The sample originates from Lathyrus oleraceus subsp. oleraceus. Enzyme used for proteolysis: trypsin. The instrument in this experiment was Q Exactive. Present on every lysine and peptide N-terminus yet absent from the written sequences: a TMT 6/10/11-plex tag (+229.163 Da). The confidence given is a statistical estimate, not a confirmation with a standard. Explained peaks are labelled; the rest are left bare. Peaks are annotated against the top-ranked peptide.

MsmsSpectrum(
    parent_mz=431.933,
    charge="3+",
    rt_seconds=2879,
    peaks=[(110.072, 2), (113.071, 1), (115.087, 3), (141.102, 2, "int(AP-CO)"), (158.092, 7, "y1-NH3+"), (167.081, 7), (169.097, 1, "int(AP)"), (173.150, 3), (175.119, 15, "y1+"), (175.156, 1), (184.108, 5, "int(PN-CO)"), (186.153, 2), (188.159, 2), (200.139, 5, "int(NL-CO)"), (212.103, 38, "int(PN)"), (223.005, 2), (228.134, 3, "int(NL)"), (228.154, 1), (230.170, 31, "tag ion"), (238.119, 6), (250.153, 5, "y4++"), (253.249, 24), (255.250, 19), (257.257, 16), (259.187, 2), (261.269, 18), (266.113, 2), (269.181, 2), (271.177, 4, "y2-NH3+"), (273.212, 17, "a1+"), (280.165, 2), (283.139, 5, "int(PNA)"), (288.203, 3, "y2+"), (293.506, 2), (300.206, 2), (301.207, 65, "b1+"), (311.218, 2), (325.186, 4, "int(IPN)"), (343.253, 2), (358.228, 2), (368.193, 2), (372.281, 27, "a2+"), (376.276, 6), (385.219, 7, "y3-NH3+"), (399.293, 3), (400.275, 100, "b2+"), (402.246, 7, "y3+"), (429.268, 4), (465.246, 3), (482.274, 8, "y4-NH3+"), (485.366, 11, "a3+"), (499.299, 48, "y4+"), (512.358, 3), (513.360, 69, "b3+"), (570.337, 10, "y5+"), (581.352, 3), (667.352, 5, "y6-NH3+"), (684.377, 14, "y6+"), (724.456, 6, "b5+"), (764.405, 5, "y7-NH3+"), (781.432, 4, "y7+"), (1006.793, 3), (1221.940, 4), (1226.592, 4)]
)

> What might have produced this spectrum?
{"AVIPNAPNLR": "99%"}

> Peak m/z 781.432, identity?
What appears at m/z 781.432 is y7+, namely the last 7 residues (PNAPNLR), charge 1+.

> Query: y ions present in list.
y1, y2, y3, y4, y5, y6 and y7.

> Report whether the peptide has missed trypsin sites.
No site was missed.

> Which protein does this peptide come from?
Mitochondrial peripheral inner membrane protein (KIW84_051391, A0A9D4WPD0, Pisum sativum), residues 129 to 138; number of other genes with the same peptide: 1.